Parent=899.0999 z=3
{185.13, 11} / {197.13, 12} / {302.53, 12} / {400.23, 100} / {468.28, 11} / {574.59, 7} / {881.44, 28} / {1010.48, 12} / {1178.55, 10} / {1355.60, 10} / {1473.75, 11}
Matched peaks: 185.13 is int. LA, 400.23 is y3, 881.44 is y8, 1010.48 is y9, 1355.60 is y12
Suggested sequence: RLEEELARLDDETDEPPATDQRP, probability 0.60

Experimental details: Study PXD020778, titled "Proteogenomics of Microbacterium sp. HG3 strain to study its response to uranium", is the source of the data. Derived from Microbacterium sp. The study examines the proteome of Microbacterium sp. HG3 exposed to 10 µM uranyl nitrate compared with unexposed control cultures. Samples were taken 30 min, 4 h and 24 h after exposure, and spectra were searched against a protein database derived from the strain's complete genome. Recorded for this sample: strain: HG3. Peptides were produced with trypsin as the protease. Spectra were acquired on Q Exactive HF.